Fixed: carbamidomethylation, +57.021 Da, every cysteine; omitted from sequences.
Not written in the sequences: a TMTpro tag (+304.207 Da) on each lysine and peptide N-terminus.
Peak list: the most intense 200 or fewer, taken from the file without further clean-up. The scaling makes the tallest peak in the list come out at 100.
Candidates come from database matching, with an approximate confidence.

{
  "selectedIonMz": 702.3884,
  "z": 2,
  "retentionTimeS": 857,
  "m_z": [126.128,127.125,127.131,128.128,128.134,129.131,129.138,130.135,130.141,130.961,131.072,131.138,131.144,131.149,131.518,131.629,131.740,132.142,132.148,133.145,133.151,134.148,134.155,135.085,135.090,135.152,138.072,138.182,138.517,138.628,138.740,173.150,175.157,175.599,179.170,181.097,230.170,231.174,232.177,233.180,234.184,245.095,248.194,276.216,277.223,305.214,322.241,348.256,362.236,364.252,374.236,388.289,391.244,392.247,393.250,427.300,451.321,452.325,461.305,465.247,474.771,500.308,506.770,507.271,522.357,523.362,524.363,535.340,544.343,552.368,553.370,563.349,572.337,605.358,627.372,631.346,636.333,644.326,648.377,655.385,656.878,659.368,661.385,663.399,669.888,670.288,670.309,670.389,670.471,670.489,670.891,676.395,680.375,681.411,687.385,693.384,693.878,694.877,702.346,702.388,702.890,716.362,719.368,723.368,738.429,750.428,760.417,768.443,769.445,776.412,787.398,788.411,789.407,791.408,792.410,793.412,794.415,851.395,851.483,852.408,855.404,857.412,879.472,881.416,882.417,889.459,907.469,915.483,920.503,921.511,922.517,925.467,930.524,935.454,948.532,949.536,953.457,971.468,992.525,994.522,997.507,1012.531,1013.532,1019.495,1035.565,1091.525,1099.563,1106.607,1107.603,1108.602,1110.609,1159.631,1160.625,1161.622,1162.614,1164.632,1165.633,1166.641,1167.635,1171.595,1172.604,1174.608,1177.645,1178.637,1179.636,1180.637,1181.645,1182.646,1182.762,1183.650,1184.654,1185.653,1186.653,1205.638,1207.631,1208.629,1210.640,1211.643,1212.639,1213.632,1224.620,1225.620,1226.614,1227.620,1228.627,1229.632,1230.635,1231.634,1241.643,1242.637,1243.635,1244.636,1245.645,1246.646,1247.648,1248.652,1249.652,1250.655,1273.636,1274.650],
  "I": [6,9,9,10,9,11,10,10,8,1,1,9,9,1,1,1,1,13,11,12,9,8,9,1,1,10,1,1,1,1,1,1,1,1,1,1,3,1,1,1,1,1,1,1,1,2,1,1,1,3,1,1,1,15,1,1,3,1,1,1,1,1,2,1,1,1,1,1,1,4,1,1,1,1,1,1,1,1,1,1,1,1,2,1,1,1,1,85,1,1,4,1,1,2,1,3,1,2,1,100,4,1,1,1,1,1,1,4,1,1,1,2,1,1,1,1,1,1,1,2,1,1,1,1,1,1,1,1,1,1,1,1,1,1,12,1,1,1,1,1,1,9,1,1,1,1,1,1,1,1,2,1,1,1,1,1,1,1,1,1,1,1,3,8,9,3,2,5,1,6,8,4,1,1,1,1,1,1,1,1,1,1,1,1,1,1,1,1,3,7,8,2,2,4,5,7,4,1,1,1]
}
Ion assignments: y1 +K 451.321 | y2 +T 552.368 | y3 +E 681.411 | y4 +S 768.443 | y5 +M(ox) 915.483 | y6 +P 1012.531 | y6²⁺ 506.770 | b1 +S 392.247 | b3 +PM(ox) 636.333 | b4 +S 723.368 | b5 +E 852.408 | b6 +T 953.457 | y2-NH3 535.340 | y3-H2O 663.399 | y4-H2O 750.428 | y5-CH4SO 851.483 | y6-CH4SO 948.532 | y6-H2O 994.522 | y6-CH4SO²⁺ 474.771 | b3-CH4SO 572.337 | b4-CH4SO 659.368 | b5-CH4SO 788.411 | b6-CH4SO 889.459 | b6-H2O 935.454 | a1 364.252 | a2 461.305 | a6 925.467 | parent-CH4SO²⁺ 670.389 | parent-H2O²⁺ 693.384 | parent²⁺ 702.388 | cleaved tag 305.214 | reporter ion 126.128 | reporter ion 127.125 | reporter ion 127.131 | reporter ion 128.128 | reporter ion 128.134 | reporter ion 129.131 | reporter ion 129.138 | reporter ion 130.135 | reporter ion 130.141 | reporter ion 131.138 | reporter ion 131.144 | reporter ion 131.149 | reporter ion 132.142 | reporter ion 132.148 | reporter ion 133.145 | reporter ion 133.151 | reporter ion 134.148 | reporter ion 134.155 | reporter ion 135.152 | b1+i 393.250 | y1+i 452.325 | y6²⁺+i 507.271 | y2+i 553.370 | parent-CH4SO²⁺+i 670.891 | parent²⁺+i 702.890 | y4+i 769.445 | b5-CH4SO+i 789.407 | y6-CH4SO+i 949.536 | y6+i 1013.532
Best candidate: SPM(ox)SETK (almost certain, 99%)
Elemental formula: C47[13C]14H104N10[15N]4O20S; Explained intensity: 75%; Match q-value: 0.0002; Precursor neutral mass: 1402.762 Da; Order not fixed by the main ion series: none

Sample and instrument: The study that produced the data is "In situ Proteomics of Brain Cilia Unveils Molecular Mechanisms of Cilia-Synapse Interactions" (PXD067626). The sample was prepared from Mus musculus. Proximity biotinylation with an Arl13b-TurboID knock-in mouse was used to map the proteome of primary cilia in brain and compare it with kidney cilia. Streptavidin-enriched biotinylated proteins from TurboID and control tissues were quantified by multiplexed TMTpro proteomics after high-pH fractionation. The sample: extract: streptavidin-enriched biotinylated proteins; fraction: fraction 5. The peptides come from proteins digested with trypsin. The experiment used HCD for fragmentation.